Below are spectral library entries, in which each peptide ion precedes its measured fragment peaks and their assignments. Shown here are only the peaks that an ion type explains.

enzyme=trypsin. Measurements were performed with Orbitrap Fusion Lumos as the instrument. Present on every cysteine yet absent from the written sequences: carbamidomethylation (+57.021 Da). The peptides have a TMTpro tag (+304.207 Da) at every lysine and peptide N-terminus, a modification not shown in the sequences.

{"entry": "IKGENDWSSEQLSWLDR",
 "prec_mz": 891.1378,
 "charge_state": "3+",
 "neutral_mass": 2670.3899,
 "mz": [175.119, 290.145, 305.215, 390.304, 403.229, 418.298, 425.805, 454.316, 518.834, 575.858, 589.307, 633.370, 676.340, 726.410, 769.925, 789.420, 877.965, 878.465, 885.463, 917.481, 941.989, 998.541, 1033.046, 1046.519, 1127.553, 1133.548, 1220.596, 1406.666, 1521.688, 1635.736, 1821.804],
 "intensity": [58, 14, 18, 20, 16, 29, 8, 8, 20, 21, 14, 100, 24, 23, 20, 19, 18, 28, 47, 23, 27, 8, 13, 14, 14, 28, 51, 64, 9, 10, 9],
 "assignment": ["y1", "y2", "tag ion", "a1", "y3", "b1", "b2 2+", "b3 2+", "b4 2+", "b5 2+", "y4", "b6 2+", "y5", "b7 2+", "b8 2+", "y6", "b10 2+", "b10 2+ isotope", "precursor-NH3 3+", "y7", "b11 2+", "b12 2+", "b13-H2O 2+", "y8", "y16 2+", "y9", "y10", "y11", "y12", "y13", "y15"]}
Conf.: firm

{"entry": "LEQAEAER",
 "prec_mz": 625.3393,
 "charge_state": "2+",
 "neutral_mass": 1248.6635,
 "mz": [175.119, 305.215, 358.172, 375.199, 390.305, 418.300, 504.243, 547.342, 575.279, 616.336, 675.399, 703.337, 746.433, 832.377, 875.478, 946.520],
 "intensity": [100, 16, 15, 75, 19, 43, 12, 32, 20, 17, 63, 57, 42, 41, 61, 18],
 "assignment": ["y1", "tag ion", "y3-NH3", "y3", "a1", "b1", "y4", "b2", "y5", "precursor-H2O 2+", "b3", "y6", "b4", "y7", "b5", "b6"]}
Conf.: firm

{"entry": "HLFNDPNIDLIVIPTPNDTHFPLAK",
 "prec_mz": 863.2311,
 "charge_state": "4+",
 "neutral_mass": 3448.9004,
 "mz": [185.164, 199.107, 212.102, 213.159, 227.175, 229.118, 278.182, 285.134, 325.187, 327.129, 342.201, 351.716, 386.181, 414.279, 440.213, 441.269, 442.273, 451.319, 466.251, 514.778, 522.356, 555.355, 563.288, 565.237, 571.799, 628.340, 677.342, 685.854, 702.424, 712.304, 722.398, 732.493, 742.395, 742.897, 812.446, 812.941, 816.467, 821.448, 821.949, 877.991, 878.491, 879.564, 927.519, 928.027, 931.494, 1016.621, 1117.666, 1370.707, 1443.797, 1483.775, 1484.777, 1641.891, 1642.893],
 "intensity": [3, 3, 8, 3, 2, 2, 3, 2, 4, 7, 8, 2, 3, 3, 23, 4, 17, 13, 35, 6, 10, 11, 6, 5, 35, 18, 15, 100, 10, 9, 24, 69, 29, 29, 6, 10, 9, 31, 43, 8, 15, 15, 3, 7, 41, 6, 4, 2, 3, 2, 2, 4, 5],
 "assignment": ["internal IV-CO", "internal PT", "internal PN", "internal IV", "internal LI", "internal ID", "b2 2+", "internal HF", "internal PNI", "internal NDP", "internal IDL", "b3 2+", "internal THF", "a1", "internal DPNI", "internal DLIV", "b1", "y1", "b5 2+", "b6 2+", "y2", "b2", "b7-NH3 2+", "internal PNDTH", "b7 2+", "b8 2+", "b9-NH3 2+", "b9 2+", "b3", "internal PNDTHF", "y10 2+", "y4", "b10 2+", "b10 2+ isotope", "y12-H2O 2+", "y12-NH3 2+", "b4", "y12 2+", "y12 2+ isotope", "y13 2+", "y13 2+ isotope", "y5", "y14 2+", "y14 2+ isotope", "b5", "y6", "y7", "b9", "y10", "b10", "b10 isotope", "y12", "y12 isotope"]}
Conf.: firm